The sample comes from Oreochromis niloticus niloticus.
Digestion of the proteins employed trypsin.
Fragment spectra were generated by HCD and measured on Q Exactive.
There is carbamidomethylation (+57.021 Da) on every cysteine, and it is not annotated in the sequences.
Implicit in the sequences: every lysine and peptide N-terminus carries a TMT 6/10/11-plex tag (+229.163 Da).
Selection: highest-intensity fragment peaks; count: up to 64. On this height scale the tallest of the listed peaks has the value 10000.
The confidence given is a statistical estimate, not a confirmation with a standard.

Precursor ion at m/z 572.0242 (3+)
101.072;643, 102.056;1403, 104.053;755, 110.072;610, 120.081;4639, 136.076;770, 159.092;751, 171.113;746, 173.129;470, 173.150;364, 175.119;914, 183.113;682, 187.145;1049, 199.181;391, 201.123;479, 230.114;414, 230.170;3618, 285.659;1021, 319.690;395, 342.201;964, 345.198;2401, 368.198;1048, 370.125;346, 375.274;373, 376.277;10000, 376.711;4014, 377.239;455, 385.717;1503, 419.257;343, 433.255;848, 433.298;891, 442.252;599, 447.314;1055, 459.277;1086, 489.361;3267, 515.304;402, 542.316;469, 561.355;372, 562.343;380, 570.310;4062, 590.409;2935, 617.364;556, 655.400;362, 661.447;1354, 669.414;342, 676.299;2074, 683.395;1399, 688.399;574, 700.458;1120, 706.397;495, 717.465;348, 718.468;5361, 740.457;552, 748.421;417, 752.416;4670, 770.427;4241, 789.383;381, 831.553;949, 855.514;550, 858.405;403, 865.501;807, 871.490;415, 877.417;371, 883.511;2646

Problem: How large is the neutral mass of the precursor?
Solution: Using (m/z − 1.00728) × 3, the mass is 1713.051 Da.

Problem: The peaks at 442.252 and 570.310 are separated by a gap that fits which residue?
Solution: Peak-to-peak difference 128.058; matches glutamine (Q), residue mass 128.059.

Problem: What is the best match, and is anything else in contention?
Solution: DPQLSLIGATIK (prob. 0.99)

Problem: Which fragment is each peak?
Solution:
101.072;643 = imm Q, 102.056;1403 = n/a, 104.053;755 = n/a, 110.072;610 = n/a, 120.081;4639 = n/a, 136.076;770 = n/a, 159.092;751 = n/a, 171.113;746 = internal-IG, 173.129;470 = internal-LS-CO, 173.150;364 = n/a, 175.119;914 = n/a, 183.113;682 = internal-LS-H2O, 187.145;1049 = n/a, 199.181;391 = n/a, 201.123;479 = internal-LS, 230.114;414 = internal-GAT, 230.170;3618 = whole tag, 285.659;1021 = n/a, 319.690;395 = n/a, 342.201;964 = n/a, 345.198;2401 = b1, 368.198;1048 = n/a, 370.125;346 = n/a, 375.274;373 = n/a, 376.277;10000 = y1, 376.711;4014 = n/a, 377.239;455 = n/a, 385.717;1503 = n/a, 419.257;343 = n/a, 433.255;848 = n/a, 433.298;891 = n/a, 442.252;599 = b2, 447.314;1055 = n/a, 459.277;1086 = n/a, 489.361;3267 = y2, 515.304;402 = n/a, 542.316;469 = a3, 561.355;372 = n/a, 562.343;380 = n/a, 570.310;4062 = b3, 590.409;2935 = y3, 617.364;556 = n/a, 655.400;362 = a4, 661.447;1354 = y4, 669.414;342 = n/a, 676.299;2074 = n/a, 683.395;1399 = b4, 688.399;574 = n/a, 700.458;1120 = y5-H2O, 706.397;495 = n/a, 717.465;348 = n/a, 718.468;5361 = y5, 740.457;552 = n/a, 748.421;417 = n/a, 752.416;4670 = b5-H2O, 770.427;4241 = b5, 789.383;381 = n/a, 831.553;949 = y6, 855.514;550 = a6, 858.405;403 = n/a, 865.501;807 = b6-H2O, 871.490;415 = n/a, 877.417;371 = n/a, 883.511;2646 = b6